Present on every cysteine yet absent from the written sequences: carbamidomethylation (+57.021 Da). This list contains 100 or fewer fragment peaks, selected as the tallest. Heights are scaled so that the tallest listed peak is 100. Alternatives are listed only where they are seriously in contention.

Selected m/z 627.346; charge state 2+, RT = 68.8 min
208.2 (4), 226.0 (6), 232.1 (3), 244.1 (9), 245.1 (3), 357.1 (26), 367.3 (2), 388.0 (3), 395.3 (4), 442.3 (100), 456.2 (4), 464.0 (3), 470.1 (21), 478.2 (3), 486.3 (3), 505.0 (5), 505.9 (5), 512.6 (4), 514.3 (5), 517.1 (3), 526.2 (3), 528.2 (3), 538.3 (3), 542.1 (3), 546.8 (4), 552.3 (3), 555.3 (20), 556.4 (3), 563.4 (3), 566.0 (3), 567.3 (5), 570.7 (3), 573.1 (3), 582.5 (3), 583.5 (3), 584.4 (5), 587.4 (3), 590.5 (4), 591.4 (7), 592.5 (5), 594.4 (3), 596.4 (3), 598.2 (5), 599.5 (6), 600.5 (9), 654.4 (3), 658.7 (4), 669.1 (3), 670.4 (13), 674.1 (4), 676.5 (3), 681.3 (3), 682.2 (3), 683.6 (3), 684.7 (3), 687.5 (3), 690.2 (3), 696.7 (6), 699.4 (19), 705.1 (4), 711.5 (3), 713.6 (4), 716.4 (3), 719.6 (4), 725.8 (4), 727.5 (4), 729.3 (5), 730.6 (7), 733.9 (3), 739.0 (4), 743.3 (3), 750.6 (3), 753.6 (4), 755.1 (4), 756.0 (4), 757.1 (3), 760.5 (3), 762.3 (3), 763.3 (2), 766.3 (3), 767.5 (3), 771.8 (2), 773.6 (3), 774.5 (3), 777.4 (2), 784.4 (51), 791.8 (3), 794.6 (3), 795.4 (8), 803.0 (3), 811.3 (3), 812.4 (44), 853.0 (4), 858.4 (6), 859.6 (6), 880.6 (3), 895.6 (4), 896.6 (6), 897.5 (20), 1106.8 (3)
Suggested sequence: [Formyl]-SQIINDLPLGR
Match confidence: high
Also possible: none found
Mods: formylation on the N-terminus; Chemical formula: C54H92N16O18; Residues whose order the peaks leave open: S1-Q2, P8-L9, G10-R11
Peak assignments:
226.0  b2-H2O
232.1  y2
244.1  b2
357.1  b3
442.3  y4
470.1  b4
538.3  y5-NH3
555.3  y5
556.4  y5 M+1
567.3  b5-NH3
670.4  y6
681.3  b6-H2O
699.4  b6
784.4  y7
795.4  b7-NH3
812.4  b7
897.5  y8

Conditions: The peptides result from digestion with trypsin. Fragment tolerance: 0.5 m/z.